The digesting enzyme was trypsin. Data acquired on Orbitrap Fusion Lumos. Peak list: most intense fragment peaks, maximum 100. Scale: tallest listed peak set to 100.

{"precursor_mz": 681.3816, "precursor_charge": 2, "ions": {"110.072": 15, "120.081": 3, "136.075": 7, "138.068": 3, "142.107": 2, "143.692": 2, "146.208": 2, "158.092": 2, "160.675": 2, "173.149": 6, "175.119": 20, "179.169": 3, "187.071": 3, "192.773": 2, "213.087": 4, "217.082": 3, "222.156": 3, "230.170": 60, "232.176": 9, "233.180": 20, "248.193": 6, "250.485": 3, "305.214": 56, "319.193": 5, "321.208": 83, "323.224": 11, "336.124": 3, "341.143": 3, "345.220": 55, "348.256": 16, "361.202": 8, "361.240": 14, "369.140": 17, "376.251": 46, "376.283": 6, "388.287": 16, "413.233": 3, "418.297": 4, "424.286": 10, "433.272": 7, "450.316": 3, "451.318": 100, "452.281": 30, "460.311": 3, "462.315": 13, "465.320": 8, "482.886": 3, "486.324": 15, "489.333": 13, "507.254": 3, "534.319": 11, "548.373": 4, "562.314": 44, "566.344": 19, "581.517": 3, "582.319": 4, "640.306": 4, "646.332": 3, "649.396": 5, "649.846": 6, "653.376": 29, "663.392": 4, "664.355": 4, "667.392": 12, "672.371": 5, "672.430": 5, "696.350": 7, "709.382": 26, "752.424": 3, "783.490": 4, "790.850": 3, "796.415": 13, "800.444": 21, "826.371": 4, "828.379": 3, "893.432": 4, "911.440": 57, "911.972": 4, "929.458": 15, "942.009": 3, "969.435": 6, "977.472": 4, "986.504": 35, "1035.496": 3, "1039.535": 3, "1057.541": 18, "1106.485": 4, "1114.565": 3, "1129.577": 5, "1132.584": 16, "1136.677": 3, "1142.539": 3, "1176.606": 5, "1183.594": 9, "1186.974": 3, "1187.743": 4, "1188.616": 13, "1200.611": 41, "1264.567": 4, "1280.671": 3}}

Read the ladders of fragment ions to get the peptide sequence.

The precursor has m/z 681.3816 and charge 2+, which gives a neutral mass of 1360.749 Da.

y series from the C-terminal end, starting value H2O + H+ (19.018):
y1 451.318: +432.300 = K(+304.21)
y2 566.344: +115.026 = D
y3 653.376: +87.032 = S
y4 800.444: +147.068 = F
y? 986.504: +186.060 = tentatively W, or A + D, or E + G, order unknown
Difference between MH+ and the last y ion: 375.25 = A with the terminal +304.21

Start at 1.007 (a proton) and follow the b series from the N-terminus:
b1 376.251: +375.244 = A with the terminal +304.21
b2 433.272: +57.021 = G
b3 562.314: +129.042 = E
b4 709.382: +147.068 = F
b5 796.415: +87.033 = S
b6 911.440: +115.025 = D
Remaining mass between the last b ion and MH+ - H2O: 432.31 = K(+304.21)

The spectrum is assigned to [TMTpro]-AGEFSDK[TMTpro], calculated mass 1360.748 Da.

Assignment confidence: 0.99
Peaks accounted for: 451.318 -> y1, 911.440 -> b6, 305.214 -> cleaved tag, 376.251 -> b1, 562.314 -> b3, 986.504 -> y6, 653.376 -> y3, 709.382 -> b4, 800.444 -> y4, 566.344 -> y2, 348.256 -> a1, 796.415 -> b5, 534.319 -> a3, 433.272 -> b2, 672.371 -> p-18^2, 893.432 -> b6-18, 120.081 -> imm. F